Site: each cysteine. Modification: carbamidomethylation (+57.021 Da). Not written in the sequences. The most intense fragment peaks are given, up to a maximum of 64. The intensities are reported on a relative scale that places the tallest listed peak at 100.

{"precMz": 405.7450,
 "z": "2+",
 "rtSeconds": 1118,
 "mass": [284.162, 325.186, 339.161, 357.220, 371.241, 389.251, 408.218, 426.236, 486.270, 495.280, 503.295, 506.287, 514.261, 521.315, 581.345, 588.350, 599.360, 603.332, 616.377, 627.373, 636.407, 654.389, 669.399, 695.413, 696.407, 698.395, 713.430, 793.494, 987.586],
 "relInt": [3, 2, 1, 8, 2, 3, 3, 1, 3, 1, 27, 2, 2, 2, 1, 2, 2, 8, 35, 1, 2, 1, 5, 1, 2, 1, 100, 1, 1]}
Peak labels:
325.186: int(PLN)
357.220: y6++
371.241: y3-H2O
389.251: y3
426.236: int(PLNT)
486.270: y4-NH3
503.295: y4
616.377: y5
695.413: y6-H2O
696.407: y6-NH3
713.430: y6
Possible identities:
- PPLNTIR (0.99)
Mods: none; Chemical formula: C36H63N11O10; Mass error: -0.6 ppm; Bonds covered: 4 of 6; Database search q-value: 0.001; Source protein: NADP-dependent malic enzyme (Me1, P06801); Cleavage: one end was not made by the enzyme

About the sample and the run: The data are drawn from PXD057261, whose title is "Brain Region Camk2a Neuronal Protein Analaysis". Derived from Mus musculus. Camk2a+ excitatory neurons in mice were labelled in vivo with a cell-type-specific BONCAT tool (mutant PheRS expressed under Camk2a-Cre), brain regions were dissected, and labelled nascent proteins were enriched and analysed by LC-MS. These runs compare cortex from a BONCAT transgenic mouse with a wild-type background control to identify labelled neuronal proteins. Brain tissue sonicated in urea/SDS lysis buffer, lipid and nucleic acid removal, pre-clearing, enrichment of azide-labelled proteins on DBCO agarose beads, digestion, desalting; nanoElute C18 25 cm, 32 min gradient, timsTOF Pro DDA-PASEF. Experimental condition: extract: BONCAT-labelled protein enrichment (DBCO beads). Digested with trypsin. MS instrument: timsTOF Pro.